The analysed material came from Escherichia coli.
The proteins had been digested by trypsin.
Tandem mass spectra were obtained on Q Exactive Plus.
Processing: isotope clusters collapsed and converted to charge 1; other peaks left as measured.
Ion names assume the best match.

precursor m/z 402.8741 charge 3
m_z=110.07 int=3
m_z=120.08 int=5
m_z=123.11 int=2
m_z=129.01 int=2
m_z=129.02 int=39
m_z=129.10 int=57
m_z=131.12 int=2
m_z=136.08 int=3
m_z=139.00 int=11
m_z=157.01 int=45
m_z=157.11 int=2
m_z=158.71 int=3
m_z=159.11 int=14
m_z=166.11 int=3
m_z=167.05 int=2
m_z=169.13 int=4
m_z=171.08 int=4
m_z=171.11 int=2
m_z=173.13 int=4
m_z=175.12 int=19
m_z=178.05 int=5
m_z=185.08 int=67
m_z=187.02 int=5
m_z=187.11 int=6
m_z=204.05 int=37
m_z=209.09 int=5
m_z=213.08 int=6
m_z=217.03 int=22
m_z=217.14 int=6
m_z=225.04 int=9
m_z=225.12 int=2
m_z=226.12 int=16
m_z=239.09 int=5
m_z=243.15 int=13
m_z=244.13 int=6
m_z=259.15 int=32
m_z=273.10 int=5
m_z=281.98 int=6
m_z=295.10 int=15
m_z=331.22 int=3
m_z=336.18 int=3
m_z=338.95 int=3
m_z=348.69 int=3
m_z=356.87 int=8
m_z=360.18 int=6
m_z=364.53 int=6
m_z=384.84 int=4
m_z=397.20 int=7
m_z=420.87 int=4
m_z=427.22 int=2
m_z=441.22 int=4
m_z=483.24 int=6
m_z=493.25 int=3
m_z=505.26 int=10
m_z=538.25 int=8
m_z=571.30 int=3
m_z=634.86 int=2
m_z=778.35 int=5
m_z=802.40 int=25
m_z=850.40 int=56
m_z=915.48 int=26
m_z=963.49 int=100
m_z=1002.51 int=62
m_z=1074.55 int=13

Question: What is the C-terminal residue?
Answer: Arginine [R].

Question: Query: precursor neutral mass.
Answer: It comes to 1205.600 Da, via (m/z − 1.00728) × 3.

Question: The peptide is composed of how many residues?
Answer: Length: 10 residues.

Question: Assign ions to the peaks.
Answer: 175.12 (y1+); 331.22 (y2+); 166.11 (y2++); 360.18 (y6++); 850.40 (y7+); 963.49 (y8+); 364.53 (y9+++); 244.13 (b2+); 157.11 (y1-H2O+); 571.30 (y5-NH3+); 1074.55 (y9-NH3+); 226.12 (b2-H2O+); 397.20 (p-NH3+++)

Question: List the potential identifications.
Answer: {"DKIMMGAERR": "90%"}